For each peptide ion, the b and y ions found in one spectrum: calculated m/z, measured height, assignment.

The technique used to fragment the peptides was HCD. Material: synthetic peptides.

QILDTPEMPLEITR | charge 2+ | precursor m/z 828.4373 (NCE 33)
175.119 26.2% <y1>
242.150 36.6% <b2>
276.167 5.6% <y2>
355.234 9.1% <b3>
389.251 11.1% <y3>
430.239 2.2% <y7(2+)>
470.261 6.8% <b4>
543.287 7.4% <y9(2+)>
571.309 3.4% <b5>
728.430 66.6% <y6>
859.471 25.4% <y7>
988.513 9.0% <y8>
1025.497 2.8% <b9>
1085.566 100.0% <y9>
1186.614 34.0% <y10>
1301.641 28.8% <y11>
1414.725 29.9% <y12>

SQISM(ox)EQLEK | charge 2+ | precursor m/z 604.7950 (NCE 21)
147.113 9.6% <y1>
216.098 100.0% <b2>
276.155 7.4% <y2>
329.182 23.2% <b3>
389.239 6.8% <y3>
416.214 4.2% <b4>
497.250 12.5% <y8(2+)>
517.298 3.8% <y4>
561.279 4.8% <y9(2+)>
563.249 1.6% <b5>
646.341 6.1% <y5>
692.292 2.0% <b6>
793.376 8.0% <y6>
820.351 2.8% <b7>
880.408 77.2% <y7>
933.435 4.5% <b8>
993.492 75.2% <y8>
1062.477 5.3% <b9>

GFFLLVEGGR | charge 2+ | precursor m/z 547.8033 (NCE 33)
175.119 3.8% <y1>
205.097 21.0% <b2>
232.140 2.1% <y2>
259.140 0.5% <y5(2+)>
289.162 25.8% <y3>
315.682 1.0% <y6(2+)>
352.166 57.9% <b3>
372.224 0.9% <y7(2+)>
418.204 35.9% <y4>
445.758 1.1% <y8(2+)>
465.250 15.4% <b4>
517.273 86.0% <y5>
519.293 1.4% <y9(2+)>
578.334 4.4% <b5>
630.357 100.0% <y6>
677.402 0.7% <b6>
743.441 46.7% <y7>
890.509 22.2% <y8>

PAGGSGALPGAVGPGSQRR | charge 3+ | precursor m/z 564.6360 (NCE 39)
169.097 38.3% <b2>
175.119 32.8% <y1>
226.119 27.5% <b3>
283.140 13.6% <b4>
350.696 4.0% <y6(2+)>
464.260 5.7% <y9(2+)>
492.770 4.0% <y10(2+)>
498.231 4.4% <b7>
541.297 68.9% <y11(2+)>
597.839 11.0% <y12(2+)>
633.357 6.0% <y13(2+)>
661.868 18.9% <y14(2+)>
700.385 8.5% <y6>
705.384 11.2% <y15(2+)>
733.895 13.4% <y16(2+)>
757.406 6.2% <y7>
762.406 100.0% <y17(2+)>
797.924 81.2% <y18(2+)>
1081.586 13.5% <y11>

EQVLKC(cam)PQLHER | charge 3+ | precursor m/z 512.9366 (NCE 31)
175.119 15.6% <y1>
221.114 8.1% <y3(2+)>
258.108 26.8% <b2>
277.656 5.1% <y4(2+)>
304.162 9.6% <y2>
341.685 1.2% <y5(2+)>
357.177 6.0% <b3>
390.212 19.7% <y6(2+)>
441.220 42.8% <y3>
470.227 36.8% <y7(2+)>
534.274 63.0% <y8(2+)>
554.305 40.0% <y4>
590.816 54.1% <y9(2+)>
640.351 41.6% <y10(2+)>
682.363 11.3% <y5>
704.380 0.8% <y11(2+)>
758.387 1.1% <b6>
779.416 100.0% <y6>
939.447 48.3% <y7>
1067.542 10.2% <y8>

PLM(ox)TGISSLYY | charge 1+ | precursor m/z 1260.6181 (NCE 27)
211.144 6.3% <b2>
345.145 4.4% <y2>
358.180 63.8% <b3>
459.227 28.9% <b4>
516.249 61.2% <b5>
545.261 1.5% <y4>
629.333 100.0% <b6>
632.293 2.0% <y5>
716.365 41.7% <b7>
745.377 1.6% <y6>
802.398 2.8% <y7>
803.397 30.0% <b8>
903.446 9.6% <y8>
916.481 44.2% <b9>
1050.481 7.4% <y9>
1079.544 42.8% <b10>
1163.565 2.0% <y10>

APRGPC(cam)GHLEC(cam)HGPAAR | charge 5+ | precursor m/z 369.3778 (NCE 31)
169.097 7.3% <b2>
175.119 30.0% <y1>
207.627 48.6% <y4(2+)>
236.137 14.8% <y5(2+)>
246.156 14.6% <y2>
304.667 8.6% <y6(2+)>
317.193 67.2% <y3>
383.186 12.9% <y10(3+)>
384.682 7.1% <y7(2+)>
414.246 100.0% <y4>
449.203 16.3% <y8(2+)>
471.267 92.1% <y5>
505.745 18.2% <y9(2+)>
538.259 6.7% <b10(2+)>
574.275 9.0% <y10(2+)>
608.326 13.9% <y6>
768.357 8.4% <y7>

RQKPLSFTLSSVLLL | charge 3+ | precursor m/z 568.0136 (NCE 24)
132.102 17.0% <y1>
245.186 29.8% <y2>
285.167 2.4% <b2>
358.270 1.9% <y3>
479.777 0.5% <b8(2+)>
536.319 3.0% <b9(2+)>
579.835 1.9% <b10(2+)>
623.351 16.6% <b11(2+)>
672.885 76.5% <b12(2+)>
710.431 2.4% <b6>
729.427 100.0% <b13(2+)>
785.969 15.2% <b14(2+)>
857.499 0.6% <b7>
958.547 0.4% <b8>
1071.631 0.5% <b9>
1344.763 0.5% <b12>

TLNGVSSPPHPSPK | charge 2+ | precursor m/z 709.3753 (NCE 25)
215.139 17.0% <b2>
244.166 9.4% <y2>
329.182 7.1% <b3>
331.198 3.5% <y3>
386.203 15.9% <b4>
428.250 24.3% <y4>
485.272 13.8% <b5>
545.288 5.0% <y11(2+)>
572.304 3.7% <b6>
602.309 66.1% <y12(2+)>
658.852 5.9% <y13(2+)>
659.336 2.9% <b7>
662.362 4.5% <y6>
759.415 57.6% <y7>
846.447 29.3% <y8>
933.479 100.0% <y9>
990.500 15.6% <b10>
1032.547 10.8% <y10>
1089.569 23.4% <y11>
1174.585 6.4% <b12>
1203.612 21.2% <y12>

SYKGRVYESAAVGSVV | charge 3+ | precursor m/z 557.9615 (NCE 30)
118.086 28.1% <y1>
217.155 14.9% <y2>
251.103 4.3% <b2>
492.251 1.7% <b8(2+)>
535.767 2.8% <b9(2+)>
571.285 20.1% <b10(2+)>
606.804 100.0% <b11(2+)>
656.338 36.6% <b12(2+)>
684.849 33.8% <b13(2+)>
691.389 1.3% <b6>
728.365 33.7% <b14(2+)>
777.899 2.0% <b15(2+)>
983.495 2.7% <b8>
1070.526 1.5% <b9>
1141.564 2.3% <b10>
1212.601 7.3% <b11>
1311.669 0.9% <b12>

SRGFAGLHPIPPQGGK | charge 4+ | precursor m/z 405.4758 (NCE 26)
147.113 16.3% <y1>
204.134 2.5% <y2>
261.156 27.1% <y3>
389.214 7.7% <y4>
413.720 37.0% <b8(2+)>
448.230 7.2% <b4>
462.246 16.6% <b9(2+)>
486.267 26.1% <y5>
518.788 100.0% <b10(2+)>
550.814 10.3% <y11(2+)>
567.314 3.8% <b11(2+)>
583.320 11.6% <y6>
689.373 7.9% <b7>
826.432 12.1% <b8>